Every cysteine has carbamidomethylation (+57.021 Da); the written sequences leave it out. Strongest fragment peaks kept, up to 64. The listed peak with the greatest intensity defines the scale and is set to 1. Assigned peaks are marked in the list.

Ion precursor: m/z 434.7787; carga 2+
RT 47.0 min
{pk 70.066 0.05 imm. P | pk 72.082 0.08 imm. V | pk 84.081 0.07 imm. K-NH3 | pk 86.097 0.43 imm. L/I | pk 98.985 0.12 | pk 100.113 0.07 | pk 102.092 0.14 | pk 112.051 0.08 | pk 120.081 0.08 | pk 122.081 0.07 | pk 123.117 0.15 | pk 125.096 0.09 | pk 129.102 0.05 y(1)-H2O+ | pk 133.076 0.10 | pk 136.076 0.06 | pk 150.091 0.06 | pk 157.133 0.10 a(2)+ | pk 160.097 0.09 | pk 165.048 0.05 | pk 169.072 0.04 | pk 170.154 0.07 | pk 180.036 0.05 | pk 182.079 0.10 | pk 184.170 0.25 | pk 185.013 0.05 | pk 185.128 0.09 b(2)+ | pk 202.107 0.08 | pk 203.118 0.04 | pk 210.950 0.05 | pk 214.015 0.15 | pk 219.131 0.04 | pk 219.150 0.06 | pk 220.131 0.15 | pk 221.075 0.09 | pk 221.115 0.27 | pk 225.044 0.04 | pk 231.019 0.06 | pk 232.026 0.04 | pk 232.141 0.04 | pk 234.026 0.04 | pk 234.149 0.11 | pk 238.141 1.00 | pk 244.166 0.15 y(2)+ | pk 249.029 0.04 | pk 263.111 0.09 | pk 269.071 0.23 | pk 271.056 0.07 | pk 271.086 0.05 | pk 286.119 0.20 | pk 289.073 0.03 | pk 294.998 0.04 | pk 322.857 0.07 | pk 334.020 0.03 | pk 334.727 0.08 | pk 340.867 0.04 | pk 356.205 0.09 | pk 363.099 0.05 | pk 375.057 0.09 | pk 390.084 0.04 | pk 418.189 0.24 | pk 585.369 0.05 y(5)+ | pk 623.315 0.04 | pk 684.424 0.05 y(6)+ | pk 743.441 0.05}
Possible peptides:
- IAVDLLPK (prob. 25%)
- anything else (prob. 75%)
Measured neutral mass: 867.543 Da

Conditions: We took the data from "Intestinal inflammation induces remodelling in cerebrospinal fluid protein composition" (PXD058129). Taxonomy: Mus musculus. Sample details: material: cerebrospinal fluid; extract: ENRICH-iST bead enrichment. Cleaved with trypsin. Instrument used: Q Exactive.